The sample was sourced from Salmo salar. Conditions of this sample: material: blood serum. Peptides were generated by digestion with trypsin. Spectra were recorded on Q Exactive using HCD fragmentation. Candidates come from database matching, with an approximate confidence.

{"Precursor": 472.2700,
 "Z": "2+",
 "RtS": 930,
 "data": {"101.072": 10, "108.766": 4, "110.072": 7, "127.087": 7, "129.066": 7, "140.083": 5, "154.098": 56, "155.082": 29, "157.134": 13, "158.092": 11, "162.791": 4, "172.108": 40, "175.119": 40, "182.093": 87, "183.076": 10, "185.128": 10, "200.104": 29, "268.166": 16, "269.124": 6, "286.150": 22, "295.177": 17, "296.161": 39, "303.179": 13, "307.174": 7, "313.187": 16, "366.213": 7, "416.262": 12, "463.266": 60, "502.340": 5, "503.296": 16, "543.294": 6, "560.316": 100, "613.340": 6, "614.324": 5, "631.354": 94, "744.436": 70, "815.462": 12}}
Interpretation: QALAGSIQR - 0.99
Modifications: none | Elemental formula: C39H70N14O13 | Mass error: +0.8 ppm | Precursor neutral mass: 942.525 Da | Order not fixed by the main ion series: Q1-A2
Ions assigned: a1 at 101.072 | internal AG at 129.066 | internal AL-CO at 157.134 | y1-NH3 at 158.092 | a2 at 172.108 | y1 at 175.119 | b2-H2O at 182.093 | b2-NH3 at 183.076 | internal AL at 185.128 | b2 at 200.104 | y2-NH3 at 286.150 | b3-H2O at 295.177 | b3-NH3 at 296.161 | y2 at 303.179 | y6-H2O^2 at 307.174 | b3 at 313.187 | b4-H2O at 366.213 | y3 at 416.262 | precursor-H2O^2 at 463.266 | y4 at 503.296 | y5-NH3 at 543.294 | y5 at 560.316 | y6-H2O at 613.340 | y6-NH3 at 614.324 | y6 at 631.354 | y7 at 744.436